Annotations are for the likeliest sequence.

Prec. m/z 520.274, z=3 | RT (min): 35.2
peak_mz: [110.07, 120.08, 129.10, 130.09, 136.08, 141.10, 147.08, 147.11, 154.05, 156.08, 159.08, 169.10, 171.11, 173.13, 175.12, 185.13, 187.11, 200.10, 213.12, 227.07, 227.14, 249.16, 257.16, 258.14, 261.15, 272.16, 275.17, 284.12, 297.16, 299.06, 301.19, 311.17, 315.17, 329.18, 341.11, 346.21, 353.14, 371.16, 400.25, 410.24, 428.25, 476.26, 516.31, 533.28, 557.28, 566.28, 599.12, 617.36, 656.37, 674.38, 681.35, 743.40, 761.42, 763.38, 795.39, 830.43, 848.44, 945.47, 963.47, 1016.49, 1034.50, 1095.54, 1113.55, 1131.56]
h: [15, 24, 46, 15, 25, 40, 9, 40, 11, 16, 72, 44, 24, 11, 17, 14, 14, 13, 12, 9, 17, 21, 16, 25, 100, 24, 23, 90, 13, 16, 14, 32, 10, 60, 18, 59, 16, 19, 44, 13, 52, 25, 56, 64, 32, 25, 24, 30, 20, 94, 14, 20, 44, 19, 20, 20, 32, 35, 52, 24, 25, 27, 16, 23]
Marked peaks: 129.10 = y1-H2O, 130.09 = y1-NH3, 141.10 = int(PA-CO), 147.11 = y1, 159.08 = b2, 169.10 = int(PA), 171.11 = int(LG), 185.13 = int(AL), 200.10 = int(AQ), 257.16 = y2-H2O, 258.14 = y2-NH3, 272.16 = b3, 275.17 = y2, 284.12 = int(PAD), 301.19 = a4, 311.17 = b4-H2O, 329.18 = b4, 346.21 = y3, 371.16 = int(PADS), 400.25 = a5, 410.24 = b5-H2O, 428.25 = b5, 516.31 = y5, 557.28 = y12-H2O 2+, 566.28 = y12 2+, 617.36 = y6, 656.37 = y7-H2O, 674.38 = y7, 761.42 = y8, 830.43 = y9-H2O, 848.44 = y9, 945.47 = y10-H2O, 963.47 = y10, 1016.49 = y11-H2O, 1034.50 = y11, 1113.55 = y12-H2O, 1131.56 = y12
First choice: SALGVPADSSGTGIAQK
Estimated confidence: 99%
Modified residues: none | Chemical formula: C65H111N19O25 | Theoretical neutral mass: 1557.7999 Da | Bonds covered: 14 of 16 | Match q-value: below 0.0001 | Taxon: Sordaria macrospora | Measured neutral mass: 1557.800 Da | Order not fixed by the main ion series: S1-A2, G13-I14

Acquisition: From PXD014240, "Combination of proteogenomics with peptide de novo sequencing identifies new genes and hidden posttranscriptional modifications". The sample material stems from Sordaria macrospora. Peptides were produced with trypsin as the protease.